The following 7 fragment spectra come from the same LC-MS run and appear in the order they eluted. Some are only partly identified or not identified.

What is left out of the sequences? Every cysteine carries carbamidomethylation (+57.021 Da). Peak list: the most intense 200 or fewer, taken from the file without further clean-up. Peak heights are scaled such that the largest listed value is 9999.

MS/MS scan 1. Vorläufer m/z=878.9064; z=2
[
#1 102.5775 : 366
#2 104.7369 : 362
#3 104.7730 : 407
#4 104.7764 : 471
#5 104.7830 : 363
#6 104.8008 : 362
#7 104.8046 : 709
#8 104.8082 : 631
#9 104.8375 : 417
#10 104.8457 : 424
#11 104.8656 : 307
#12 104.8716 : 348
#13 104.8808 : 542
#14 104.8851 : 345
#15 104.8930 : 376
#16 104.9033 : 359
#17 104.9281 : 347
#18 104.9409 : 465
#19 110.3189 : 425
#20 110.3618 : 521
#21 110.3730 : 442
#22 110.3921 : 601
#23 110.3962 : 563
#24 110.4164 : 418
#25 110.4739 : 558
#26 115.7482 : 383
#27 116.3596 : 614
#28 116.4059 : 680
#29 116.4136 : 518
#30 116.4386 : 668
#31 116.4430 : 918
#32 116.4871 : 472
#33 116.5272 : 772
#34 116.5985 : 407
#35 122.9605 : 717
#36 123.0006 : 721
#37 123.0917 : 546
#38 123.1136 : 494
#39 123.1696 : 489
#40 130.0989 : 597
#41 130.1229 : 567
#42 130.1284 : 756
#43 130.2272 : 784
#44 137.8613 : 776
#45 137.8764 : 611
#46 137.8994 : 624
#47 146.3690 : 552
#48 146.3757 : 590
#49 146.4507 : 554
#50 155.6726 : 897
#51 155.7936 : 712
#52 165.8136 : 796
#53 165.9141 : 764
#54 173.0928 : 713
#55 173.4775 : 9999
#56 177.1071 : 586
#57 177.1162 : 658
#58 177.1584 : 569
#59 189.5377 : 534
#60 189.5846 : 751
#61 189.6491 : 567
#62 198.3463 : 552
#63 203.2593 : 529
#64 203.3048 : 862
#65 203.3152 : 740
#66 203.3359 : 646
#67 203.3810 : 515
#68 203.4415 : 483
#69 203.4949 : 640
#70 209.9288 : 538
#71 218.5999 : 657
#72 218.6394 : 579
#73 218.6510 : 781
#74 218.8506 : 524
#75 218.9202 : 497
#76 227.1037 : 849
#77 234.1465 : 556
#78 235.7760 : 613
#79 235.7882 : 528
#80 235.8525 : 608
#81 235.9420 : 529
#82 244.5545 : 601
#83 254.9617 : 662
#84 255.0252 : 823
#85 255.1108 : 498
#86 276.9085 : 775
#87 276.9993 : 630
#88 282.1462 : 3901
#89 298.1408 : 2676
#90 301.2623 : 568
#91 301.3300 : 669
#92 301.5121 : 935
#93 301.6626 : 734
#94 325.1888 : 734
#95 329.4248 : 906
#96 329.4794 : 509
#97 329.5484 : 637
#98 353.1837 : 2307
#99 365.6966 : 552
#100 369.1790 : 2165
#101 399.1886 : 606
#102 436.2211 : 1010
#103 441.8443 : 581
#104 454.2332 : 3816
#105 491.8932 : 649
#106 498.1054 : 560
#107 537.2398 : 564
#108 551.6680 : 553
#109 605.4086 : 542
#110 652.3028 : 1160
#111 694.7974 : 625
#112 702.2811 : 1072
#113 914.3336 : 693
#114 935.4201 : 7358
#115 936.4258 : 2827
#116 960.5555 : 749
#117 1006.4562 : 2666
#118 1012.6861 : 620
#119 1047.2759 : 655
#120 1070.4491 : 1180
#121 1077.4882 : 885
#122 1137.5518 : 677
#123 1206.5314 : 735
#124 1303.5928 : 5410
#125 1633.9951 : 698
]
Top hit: (pyro)-QVAATPEAAPVSDMGDSK (0.99)
Molecular formula: C73H117N19O29S | Calculated mass: 1755.7985 Da | Precursor mass error: -0.2 ppm
Interpreted peaks: 234.1465 y2 | 537.2398 y5 | 935.4201 y9 | 1006.4562 y10 | 1077.4882 y11 | 1206.5314 y12 | 1303.5928 y13 | 652.3028 y13++ | 282.1462 b3 | 353.1837 b4 | 454.2332 b5 | 436.2211 b5-H2O | 325.1888 a4 | 298.1408 int. PEA | 369.1790 int. PEAA | 399.1886 int. ATPE | 936.4258 y9 M+1

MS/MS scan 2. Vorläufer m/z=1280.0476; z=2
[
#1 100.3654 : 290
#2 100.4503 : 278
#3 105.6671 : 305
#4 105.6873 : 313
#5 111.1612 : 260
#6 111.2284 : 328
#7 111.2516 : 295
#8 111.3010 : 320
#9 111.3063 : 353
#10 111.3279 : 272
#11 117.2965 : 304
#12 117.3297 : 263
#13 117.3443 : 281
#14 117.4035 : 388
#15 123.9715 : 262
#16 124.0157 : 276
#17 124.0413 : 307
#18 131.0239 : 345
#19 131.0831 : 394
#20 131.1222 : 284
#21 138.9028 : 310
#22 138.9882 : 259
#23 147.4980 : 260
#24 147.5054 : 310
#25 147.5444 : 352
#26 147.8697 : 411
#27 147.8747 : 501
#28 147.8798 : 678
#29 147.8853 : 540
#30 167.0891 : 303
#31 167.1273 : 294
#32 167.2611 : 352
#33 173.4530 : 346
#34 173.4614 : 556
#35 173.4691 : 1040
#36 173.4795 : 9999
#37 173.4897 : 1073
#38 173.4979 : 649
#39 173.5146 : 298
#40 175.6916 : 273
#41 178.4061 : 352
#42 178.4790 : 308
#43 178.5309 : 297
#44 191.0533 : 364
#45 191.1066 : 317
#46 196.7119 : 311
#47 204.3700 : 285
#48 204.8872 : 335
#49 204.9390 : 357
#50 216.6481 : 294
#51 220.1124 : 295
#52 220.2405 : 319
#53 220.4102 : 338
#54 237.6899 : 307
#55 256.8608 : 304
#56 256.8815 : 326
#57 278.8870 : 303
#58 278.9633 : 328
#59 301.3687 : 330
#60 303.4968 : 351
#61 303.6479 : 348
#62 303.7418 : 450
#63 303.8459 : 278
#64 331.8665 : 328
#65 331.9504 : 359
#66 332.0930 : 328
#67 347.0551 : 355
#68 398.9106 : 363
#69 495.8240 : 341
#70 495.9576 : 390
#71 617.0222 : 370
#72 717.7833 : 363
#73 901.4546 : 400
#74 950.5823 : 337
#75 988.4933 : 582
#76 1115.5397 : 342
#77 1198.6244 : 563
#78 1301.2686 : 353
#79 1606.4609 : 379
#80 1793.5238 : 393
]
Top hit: CYQCATCSVACPISPASNPYPR (0.60)
Interpreted peaks: 901.4546 y8 | 988.4933 y9 | 1198.6244 y11

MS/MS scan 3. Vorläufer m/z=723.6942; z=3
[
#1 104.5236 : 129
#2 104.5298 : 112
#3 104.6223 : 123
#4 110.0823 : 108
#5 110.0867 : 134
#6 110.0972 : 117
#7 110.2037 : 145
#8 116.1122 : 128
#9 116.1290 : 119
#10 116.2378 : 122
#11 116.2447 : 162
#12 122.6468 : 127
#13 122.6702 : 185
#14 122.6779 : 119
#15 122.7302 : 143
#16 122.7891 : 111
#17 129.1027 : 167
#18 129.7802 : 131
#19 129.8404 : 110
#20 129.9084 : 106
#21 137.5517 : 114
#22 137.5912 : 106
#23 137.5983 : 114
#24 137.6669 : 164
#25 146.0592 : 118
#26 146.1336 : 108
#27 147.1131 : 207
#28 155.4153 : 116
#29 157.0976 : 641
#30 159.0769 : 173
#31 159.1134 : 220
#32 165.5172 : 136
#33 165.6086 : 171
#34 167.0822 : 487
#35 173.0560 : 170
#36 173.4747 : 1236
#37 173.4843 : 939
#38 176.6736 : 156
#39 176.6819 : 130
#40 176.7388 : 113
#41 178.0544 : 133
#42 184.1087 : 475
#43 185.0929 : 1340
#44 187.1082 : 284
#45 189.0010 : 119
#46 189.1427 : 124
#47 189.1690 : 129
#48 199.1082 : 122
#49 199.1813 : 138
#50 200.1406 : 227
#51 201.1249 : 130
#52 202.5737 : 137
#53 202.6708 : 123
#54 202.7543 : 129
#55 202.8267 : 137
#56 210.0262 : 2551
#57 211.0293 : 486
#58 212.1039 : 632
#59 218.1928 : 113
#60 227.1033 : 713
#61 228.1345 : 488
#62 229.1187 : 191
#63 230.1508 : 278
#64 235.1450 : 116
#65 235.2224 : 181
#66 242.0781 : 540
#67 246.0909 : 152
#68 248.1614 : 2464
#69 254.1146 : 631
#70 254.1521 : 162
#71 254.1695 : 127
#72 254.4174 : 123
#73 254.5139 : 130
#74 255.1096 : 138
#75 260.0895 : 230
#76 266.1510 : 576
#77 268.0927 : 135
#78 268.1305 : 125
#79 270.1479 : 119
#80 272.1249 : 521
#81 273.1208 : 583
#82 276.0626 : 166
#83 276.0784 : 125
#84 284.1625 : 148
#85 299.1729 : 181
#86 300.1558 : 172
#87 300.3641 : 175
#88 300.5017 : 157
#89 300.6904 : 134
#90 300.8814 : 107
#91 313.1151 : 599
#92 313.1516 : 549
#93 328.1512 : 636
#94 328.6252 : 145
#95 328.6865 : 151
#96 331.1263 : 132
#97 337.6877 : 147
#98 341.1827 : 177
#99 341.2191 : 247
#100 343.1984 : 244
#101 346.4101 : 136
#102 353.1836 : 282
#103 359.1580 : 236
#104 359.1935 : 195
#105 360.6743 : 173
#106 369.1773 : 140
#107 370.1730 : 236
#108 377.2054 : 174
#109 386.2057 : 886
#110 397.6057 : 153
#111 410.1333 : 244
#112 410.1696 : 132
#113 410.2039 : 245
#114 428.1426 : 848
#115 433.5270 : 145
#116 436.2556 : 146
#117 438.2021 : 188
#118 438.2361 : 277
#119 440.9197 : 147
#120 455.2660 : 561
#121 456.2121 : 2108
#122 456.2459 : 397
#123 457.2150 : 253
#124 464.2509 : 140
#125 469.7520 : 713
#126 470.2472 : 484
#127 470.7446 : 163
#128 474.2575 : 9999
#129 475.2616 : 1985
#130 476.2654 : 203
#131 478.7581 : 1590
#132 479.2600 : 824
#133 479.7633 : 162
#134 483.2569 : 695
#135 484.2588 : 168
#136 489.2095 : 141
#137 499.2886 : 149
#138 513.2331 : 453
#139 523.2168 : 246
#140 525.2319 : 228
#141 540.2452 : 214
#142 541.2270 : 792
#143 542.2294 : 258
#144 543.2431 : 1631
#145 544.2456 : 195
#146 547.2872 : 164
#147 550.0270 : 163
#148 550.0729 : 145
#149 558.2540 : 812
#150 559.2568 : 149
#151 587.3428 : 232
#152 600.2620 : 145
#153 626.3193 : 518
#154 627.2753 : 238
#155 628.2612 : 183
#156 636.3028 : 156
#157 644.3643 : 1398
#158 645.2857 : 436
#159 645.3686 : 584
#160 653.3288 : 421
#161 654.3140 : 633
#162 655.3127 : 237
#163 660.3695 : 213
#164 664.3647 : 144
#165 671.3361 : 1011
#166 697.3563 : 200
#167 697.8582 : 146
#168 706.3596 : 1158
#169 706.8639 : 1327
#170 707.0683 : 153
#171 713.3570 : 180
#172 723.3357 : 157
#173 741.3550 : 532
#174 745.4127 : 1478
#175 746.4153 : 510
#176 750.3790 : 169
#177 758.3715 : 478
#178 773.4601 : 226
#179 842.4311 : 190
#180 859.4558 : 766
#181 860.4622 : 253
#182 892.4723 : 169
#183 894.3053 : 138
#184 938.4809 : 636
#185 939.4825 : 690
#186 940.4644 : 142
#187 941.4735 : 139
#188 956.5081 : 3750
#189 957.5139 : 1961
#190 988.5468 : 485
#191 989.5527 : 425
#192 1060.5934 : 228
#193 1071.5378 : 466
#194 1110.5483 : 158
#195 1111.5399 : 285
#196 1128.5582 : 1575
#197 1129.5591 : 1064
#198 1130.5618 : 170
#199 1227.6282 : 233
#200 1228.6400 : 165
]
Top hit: GDSANLLSPSVGDPNTGIPETK (0.99)
Molecular formula: C91H149N25O36 | Calculated mass: 2168.0597 Da | Precursor mass error: +0.5 ppm
Interpreted peaks: 147.1131 y1 | 248.1614 y2 | 377.2054 y3 | 474.2575 y4 | 587.3428 y5 | 644.3643 y6 | 745.4127 y7 | 859.4558 y8 | 956.5081 y9 | 478.7581 y9++ | 1071.5378 y10 | 1128.5582 y11 | 1227.6282 y12 | 706.3596 y14++ | 173.0560 b2 | 260.0895 b3 | 331.1263 b4 | 558.2540 b6 | 671.3361 b7 | 758.3715 b8 | 129.1027 y1-H2O | 230.1508 y2-H2O | 359.1935 y3-H2O | 456.2459 y4-H2O | 229.1187 y4-NH3++ | 842.4311 y8-NH3 | 939.4825 y9-NH3 | 469.7520 y9-H2O++ | 470.2472 y9-NH3++ | 1110.5483 y11-H2O | 1111.5399 y11-NH3 | 697.3563 y14-H2O++ | 242.0781 b3-H2O | 313.1151 b4-H2O | 428.1426 b5-NH3 | 540.2452 b6-H2O | 541.2270 b6-NH3 | 653.3288 b7-H2O | 654.3140 b7-NH3 | 157.0976 int. VG | 159.0769 int. SA | 159.1134 int. SV-CO | 167.0822 int. SP-H2O | 184.1087 int. PN-CO | 185.0929 int. SP | 187.1082 int. SV | 199.1082 int. PE-CO | 200.1406 int. NL-CO | 201.1249 int. LS | 212.1039 int. PN | 227.1033 int. PE | 228.1345 int. NL | 254.1146 int. SPS-H2O | 255.1096 int. SAN-H2O | 266.1510 int. PSV-H2O | 272.1249 int. SPS | 273.1208 int. SAN | 284.1625 int. PSV | 299.1729 int. ANL | 313.1516 int. PNT | 328.1512 int. PET | 341.1827 int. PSVG | 341.2191 int. NLL | 359.1580 int. SVGD | 369.1773 int. VGDP | 370.1730 int. PNTG | 386.2057 int. SANL | 456.2121 int. PSVGD | 483.2569 int. PNTGI | 457.2150 int. PSVGD M+1 | 470.7446 y9-NH3++ M+1 | 475.2616 y4 M+1 | 476.2654 y4 M+2 | 479.2600 y9++ M+1 | 479.7633 y9++ M+2 | 484.2588 int. PNTGI M+1 | 542.2294 b6-NH3 M+1 | 559.2568 b6 M+1 | 645.3686 y6 M+1 | 655.3127 b7-NH3 M+1 | 697.8582 y14-H2O++ M+1 | 706.8639 y14++ M+1 | 746.4153 y7 M+1 | 860.4622 y8 M+1 | 957.5139 y9 M+1 | 1129.5591 y11 M+1 | 1130.5618 y11 M+2 | 1228.6400 y12 M+1

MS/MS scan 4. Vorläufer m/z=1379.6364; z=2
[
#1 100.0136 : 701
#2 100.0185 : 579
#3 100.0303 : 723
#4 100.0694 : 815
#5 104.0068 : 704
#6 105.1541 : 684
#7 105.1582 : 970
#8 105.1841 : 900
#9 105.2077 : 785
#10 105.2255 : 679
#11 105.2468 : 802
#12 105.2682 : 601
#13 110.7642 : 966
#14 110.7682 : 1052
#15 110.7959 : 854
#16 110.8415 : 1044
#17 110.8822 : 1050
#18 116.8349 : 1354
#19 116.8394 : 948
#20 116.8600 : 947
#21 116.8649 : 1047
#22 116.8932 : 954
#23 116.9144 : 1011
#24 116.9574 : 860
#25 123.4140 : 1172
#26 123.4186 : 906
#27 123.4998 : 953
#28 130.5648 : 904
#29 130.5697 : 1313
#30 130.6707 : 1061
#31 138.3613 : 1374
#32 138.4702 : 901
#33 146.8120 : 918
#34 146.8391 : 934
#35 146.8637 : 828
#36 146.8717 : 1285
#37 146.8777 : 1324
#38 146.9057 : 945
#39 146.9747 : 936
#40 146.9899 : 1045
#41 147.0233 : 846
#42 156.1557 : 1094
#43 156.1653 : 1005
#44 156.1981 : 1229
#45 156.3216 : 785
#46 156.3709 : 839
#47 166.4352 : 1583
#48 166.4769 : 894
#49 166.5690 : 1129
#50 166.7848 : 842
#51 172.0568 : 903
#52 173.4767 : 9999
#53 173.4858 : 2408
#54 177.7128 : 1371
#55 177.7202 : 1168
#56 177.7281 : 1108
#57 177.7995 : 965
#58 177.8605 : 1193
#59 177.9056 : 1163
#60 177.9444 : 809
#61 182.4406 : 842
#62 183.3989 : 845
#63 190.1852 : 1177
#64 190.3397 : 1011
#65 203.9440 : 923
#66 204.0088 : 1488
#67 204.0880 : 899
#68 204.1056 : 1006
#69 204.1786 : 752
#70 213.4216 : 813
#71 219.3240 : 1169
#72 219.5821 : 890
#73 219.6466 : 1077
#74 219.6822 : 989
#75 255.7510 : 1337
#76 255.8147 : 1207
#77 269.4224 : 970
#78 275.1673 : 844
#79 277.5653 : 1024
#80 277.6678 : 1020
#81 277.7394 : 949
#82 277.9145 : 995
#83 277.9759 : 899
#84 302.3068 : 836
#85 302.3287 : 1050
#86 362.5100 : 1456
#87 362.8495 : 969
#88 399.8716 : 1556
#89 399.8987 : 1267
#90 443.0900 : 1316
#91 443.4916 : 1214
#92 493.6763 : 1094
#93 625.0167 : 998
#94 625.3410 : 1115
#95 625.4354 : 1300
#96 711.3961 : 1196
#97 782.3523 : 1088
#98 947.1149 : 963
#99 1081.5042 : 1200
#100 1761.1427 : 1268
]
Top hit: MIVANATGCSSIWGASAPTTPYCTNK (0.60)
Interpreted peaks: 782.3523 y6 | 1081.5042 y9

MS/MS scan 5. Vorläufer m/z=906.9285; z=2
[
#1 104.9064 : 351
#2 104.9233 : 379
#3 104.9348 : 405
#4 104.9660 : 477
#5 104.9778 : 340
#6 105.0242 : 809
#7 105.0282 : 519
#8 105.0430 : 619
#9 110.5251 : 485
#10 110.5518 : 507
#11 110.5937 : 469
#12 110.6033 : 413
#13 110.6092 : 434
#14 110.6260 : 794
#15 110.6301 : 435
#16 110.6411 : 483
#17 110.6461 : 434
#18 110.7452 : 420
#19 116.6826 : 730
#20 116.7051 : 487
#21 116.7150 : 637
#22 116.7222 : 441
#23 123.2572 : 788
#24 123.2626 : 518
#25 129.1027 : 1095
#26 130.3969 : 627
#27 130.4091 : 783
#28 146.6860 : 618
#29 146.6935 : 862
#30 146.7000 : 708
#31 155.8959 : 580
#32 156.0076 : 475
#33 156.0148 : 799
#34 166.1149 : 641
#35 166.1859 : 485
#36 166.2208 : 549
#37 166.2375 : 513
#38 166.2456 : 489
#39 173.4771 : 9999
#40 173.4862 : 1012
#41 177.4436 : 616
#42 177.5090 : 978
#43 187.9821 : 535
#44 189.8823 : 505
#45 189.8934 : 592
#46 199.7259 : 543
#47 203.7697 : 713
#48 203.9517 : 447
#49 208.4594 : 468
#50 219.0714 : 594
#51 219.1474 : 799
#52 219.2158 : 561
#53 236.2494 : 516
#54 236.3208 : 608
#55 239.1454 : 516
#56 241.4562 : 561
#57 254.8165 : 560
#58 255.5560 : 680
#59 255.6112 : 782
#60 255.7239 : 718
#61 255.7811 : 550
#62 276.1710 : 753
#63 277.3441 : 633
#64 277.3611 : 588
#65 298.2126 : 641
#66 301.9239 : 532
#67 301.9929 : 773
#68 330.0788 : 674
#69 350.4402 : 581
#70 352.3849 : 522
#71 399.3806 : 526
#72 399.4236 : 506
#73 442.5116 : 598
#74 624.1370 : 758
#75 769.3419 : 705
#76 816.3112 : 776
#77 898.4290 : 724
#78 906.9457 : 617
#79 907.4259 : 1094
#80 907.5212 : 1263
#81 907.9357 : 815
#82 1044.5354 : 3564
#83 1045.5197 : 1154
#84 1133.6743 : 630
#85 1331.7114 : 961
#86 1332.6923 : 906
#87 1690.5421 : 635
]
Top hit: FKFDACPNGCVASIAR (0.60)
Interpreted peaks: 1044.5354 y10 | 276.1710 b2 | 769.3419 b6 | 898.4290 p-NH3++

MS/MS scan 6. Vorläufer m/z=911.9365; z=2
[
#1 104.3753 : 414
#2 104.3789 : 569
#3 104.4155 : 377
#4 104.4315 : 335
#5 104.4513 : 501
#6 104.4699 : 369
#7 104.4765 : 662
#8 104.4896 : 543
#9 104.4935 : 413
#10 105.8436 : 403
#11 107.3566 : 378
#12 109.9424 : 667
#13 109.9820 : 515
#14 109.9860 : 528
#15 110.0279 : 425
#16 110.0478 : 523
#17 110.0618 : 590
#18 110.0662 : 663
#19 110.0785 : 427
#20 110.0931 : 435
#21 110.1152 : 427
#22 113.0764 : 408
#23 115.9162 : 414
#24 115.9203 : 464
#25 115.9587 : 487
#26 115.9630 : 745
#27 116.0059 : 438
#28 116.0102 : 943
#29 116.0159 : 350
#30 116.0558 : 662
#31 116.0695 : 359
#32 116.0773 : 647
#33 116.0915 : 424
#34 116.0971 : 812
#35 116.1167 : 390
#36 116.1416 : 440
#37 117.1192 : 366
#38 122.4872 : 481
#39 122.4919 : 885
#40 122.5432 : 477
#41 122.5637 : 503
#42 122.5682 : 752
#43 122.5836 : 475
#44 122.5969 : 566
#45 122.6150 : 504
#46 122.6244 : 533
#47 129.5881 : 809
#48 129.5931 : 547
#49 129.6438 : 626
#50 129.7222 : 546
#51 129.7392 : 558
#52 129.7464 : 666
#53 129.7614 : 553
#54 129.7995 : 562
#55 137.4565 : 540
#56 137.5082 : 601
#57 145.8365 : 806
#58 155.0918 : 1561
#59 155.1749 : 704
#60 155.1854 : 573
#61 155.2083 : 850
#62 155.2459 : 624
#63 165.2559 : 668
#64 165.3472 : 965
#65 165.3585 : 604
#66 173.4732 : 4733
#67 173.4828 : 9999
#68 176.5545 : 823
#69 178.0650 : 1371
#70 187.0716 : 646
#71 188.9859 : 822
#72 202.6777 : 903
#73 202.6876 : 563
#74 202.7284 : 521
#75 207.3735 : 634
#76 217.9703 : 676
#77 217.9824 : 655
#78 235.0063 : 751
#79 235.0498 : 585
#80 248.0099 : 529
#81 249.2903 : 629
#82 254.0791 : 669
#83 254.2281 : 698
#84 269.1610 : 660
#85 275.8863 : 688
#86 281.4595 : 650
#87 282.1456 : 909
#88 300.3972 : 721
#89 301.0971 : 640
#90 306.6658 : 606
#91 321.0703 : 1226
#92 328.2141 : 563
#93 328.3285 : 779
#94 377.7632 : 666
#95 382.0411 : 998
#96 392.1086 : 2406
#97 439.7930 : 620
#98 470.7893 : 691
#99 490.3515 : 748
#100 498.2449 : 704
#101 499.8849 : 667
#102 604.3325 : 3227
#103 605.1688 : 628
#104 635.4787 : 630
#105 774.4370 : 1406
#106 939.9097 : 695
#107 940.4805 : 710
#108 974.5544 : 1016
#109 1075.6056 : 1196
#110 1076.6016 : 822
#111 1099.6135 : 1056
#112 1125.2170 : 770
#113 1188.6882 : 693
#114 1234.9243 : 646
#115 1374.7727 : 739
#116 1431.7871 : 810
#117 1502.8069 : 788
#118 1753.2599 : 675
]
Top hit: CCAGGELTSIAVGELTGK (0.90)
Molecular formula: C74H127N21O28S2 | Calculated mass: 1821.8601 Da | Precursor mass error: -0.9 ppm
Interpreted peaks: 604.3325 y6 | 774.4370 y8 | 974.5544 y10 | 1075.6056 y11 | 1188.6882 y12 | 1374.7727 y14 | 1431.7871 y15 | 1502.8069 y16 | 321.0703 b2 | 392.1086 b3 | 1076.6016 y11 M+1

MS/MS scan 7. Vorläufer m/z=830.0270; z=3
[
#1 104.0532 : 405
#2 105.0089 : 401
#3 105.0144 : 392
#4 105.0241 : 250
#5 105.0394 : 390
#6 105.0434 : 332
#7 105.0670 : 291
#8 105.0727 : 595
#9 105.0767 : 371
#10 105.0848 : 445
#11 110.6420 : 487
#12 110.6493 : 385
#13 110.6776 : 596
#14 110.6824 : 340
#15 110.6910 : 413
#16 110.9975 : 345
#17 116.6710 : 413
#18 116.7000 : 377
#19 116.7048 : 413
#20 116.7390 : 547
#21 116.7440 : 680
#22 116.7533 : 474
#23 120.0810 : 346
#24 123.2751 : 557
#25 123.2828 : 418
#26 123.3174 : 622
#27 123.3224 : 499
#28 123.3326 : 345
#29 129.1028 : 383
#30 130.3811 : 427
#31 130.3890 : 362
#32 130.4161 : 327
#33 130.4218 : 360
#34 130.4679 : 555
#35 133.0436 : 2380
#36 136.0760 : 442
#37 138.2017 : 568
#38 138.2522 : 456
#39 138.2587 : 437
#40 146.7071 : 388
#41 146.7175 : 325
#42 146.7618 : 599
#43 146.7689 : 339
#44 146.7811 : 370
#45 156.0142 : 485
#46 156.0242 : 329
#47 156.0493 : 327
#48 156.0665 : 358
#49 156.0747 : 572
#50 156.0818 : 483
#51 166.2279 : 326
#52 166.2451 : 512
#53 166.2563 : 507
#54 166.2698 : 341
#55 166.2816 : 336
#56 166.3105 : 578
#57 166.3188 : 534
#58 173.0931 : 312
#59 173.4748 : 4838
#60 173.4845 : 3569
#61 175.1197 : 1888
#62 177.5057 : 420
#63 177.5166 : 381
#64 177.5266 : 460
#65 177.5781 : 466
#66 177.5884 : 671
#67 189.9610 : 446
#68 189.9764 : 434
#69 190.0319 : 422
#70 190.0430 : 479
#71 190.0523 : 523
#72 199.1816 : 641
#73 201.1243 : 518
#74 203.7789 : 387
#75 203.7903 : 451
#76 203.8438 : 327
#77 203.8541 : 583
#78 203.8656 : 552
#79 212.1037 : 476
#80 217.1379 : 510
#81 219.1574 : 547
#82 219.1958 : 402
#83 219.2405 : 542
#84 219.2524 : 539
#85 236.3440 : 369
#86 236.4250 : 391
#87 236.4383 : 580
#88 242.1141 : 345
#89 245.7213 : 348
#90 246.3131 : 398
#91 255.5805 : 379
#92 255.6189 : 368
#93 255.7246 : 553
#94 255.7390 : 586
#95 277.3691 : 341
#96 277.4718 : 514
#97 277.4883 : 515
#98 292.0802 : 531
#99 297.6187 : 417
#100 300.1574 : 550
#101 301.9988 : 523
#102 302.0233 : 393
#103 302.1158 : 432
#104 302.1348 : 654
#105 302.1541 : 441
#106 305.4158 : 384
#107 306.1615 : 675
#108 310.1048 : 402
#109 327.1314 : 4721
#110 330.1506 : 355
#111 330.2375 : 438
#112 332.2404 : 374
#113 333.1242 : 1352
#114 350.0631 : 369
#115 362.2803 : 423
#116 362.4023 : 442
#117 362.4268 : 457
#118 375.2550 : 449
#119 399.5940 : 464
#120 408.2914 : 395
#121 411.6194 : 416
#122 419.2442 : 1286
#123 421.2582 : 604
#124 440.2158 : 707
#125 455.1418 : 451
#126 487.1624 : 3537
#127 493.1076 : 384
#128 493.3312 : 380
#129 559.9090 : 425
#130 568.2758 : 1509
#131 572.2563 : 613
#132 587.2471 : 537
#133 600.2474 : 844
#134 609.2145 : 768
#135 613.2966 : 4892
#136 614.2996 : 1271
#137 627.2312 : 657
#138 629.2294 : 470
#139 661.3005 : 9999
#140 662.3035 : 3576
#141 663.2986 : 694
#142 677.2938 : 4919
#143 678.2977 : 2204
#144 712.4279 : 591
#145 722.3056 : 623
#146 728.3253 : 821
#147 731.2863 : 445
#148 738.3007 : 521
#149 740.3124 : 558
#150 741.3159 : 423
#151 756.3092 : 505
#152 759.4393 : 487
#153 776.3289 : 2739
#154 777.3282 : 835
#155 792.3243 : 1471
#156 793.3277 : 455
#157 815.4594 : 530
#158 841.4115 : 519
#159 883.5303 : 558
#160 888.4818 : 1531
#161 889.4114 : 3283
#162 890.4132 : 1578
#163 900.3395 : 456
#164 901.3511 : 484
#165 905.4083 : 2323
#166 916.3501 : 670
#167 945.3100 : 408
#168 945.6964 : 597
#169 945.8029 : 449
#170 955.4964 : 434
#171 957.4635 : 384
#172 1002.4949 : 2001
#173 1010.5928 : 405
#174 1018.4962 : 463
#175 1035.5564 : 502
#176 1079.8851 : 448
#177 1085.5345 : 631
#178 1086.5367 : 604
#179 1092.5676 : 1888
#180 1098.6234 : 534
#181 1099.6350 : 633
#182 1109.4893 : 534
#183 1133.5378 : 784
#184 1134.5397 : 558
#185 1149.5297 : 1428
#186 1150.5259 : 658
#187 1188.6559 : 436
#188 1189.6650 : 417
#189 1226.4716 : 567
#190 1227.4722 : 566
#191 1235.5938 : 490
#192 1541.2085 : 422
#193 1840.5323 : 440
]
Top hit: TACMYICPNDLM(ox)ILDPEEMR (0.98)
Molecular formula: C103H166N26O35S5 | Calculated mass: 2487.0612 Da | Precursor mass error: -0.8 ppm
Interpreted peaks: 175.1197 y1 | 306.1615 y2 | 661.3005 y5 | 776.3289 y6 | 889.4114 y7 | 1002.4949 y8 | 1149.5297 y9 | 173.0931 b2 | 333.1242 b3 | 627.2312 b5 | 740.3124 b6 | 900.3395 b7 | 1226.4716 b10 | 1085.5345 y9-CH4SO | 609.2145 b5-H2O | 722.3056 b6-H2O | 327.1314 int. PND | 440.2158 int. PNDL | 455.1418 int. CMY | 487.1624 int. CPND | 104.0532 imm M | 133.0436 imm C(cam) | 136.0760 imm Y | 662.3035 y5 M+1 | 741.3159 b6 M+1 | 777.3282 y6 M+1 | 890.4132 y7 M+1 | 1086.5367 y9-CH4SO M+1 | 1150.5259 y9 M+1 | 1227.4722 b10 M+1

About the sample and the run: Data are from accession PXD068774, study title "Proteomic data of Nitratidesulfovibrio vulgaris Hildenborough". The sample was taken from Nitratidesulfovibrio vulgaris str. Hildenborough. Enzyme: trypsin. Instrument and fragmentation method: Orbitrap Fusion, HCD.